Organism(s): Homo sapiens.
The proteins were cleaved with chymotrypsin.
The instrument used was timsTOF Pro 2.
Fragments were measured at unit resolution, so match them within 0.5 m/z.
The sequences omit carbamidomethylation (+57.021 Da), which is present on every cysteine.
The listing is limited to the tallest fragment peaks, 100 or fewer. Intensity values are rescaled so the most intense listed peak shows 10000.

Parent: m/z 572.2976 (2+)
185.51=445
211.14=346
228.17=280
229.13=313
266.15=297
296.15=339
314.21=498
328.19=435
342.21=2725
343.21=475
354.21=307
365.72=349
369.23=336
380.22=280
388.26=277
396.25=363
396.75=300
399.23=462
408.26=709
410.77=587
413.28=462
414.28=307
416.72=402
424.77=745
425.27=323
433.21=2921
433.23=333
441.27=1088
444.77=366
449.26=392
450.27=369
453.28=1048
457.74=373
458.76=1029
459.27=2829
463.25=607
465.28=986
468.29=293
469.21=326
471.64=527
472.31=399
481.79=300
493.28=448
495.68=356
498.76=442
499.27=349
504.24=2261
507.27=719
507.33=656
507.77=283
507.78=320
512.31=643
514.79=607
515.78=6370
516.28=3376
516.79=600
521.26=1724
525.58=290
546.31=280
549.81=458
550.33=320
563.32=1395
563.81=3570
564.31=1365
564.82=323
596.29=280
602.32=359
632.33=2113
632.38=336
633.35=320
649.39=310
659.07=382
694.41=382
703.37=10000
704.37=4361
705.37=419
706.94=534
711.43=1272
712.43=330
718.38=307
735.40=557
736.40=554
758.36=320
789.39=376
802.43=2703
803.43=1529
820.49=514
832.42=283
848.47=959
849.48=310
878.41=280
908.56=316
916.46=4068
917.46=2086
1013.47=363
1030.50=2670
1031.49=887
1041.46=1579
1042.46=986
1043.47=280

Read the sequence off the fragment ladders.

With m/z 572.2976 and charge 2+, the precursor has a neutral mass of 1142.581 Da.

y ions read from the C-terminal end; the starting point is water plus a proton (19.018):
y ion 296.15: +277.13 = a gap, perhaps N + Y
y ion 433.21: +137.06 = H
y ion 504.24: +71.03 = A
y ion 632.33: +128.09 = K/Q
y ion 703.37: +71.04 = A
y ion 802.43: +99.06 = V
y ion 916.46: +114.03 = N
y ion 1030.50: +114.04 = N
Whole peptide (MH+) minus the last y ion: 113.09 = L/I

Reading the b ions from the N-terminus, with a proton (1.007) as the start:
b2 228.17: +227.16 = a gap, perhaps A + R, or K/Q + V, or L/I + N
b3 342.21: +114.04 = N
b4 441.27: +99.06 = V
b5 512.31: +71.04 = A
b7 711.43: +199.12 = a gap, perhaps A + K/Q
b8 848.47: +137.04 = H
MH+ minus water minus the last b ion: 277.11 = a gap, perhaps N + Y

Result: LNNVA(K/Q)AH[277.13 Da], incomplete where a mass is shown. L is written for L/I.

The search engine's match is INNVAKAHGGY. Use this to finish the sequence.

The gap of 277.13 is GGY, calculated 277.106.
Total: 1142.583 Da calculated, 1142.581 Da from the precursor.

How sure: firm, 99%
Peak assignments: {"b2-NH3": 211.14, "b2": 228.17, "y3": 296.15, "a3": 314.21, "b3": 342.21, "a4": 413.28, "y4": 433.21, "b4": 441.27, "b9++": 453.28, "y9++": 458.76, "y5": 504.24, "b5": 512.31, "y10++": 515.78, "precursor-H2O++": 563.32, "y6": 632.33, "b7-NH3": 694.41, "y7": 703.37, "y7 13C": 704.37, "b7": 711.43, "b7 13C": 712.43, "y8": 802.43, "y8 13C": 803.43, "b8": 848.47, "b8 13C": 849.48, "y9": 916.46, "y9 13C": 917.46, "y10-NH3": 1013.47, "y10": 1030.50, "y10 13C": 1031.49}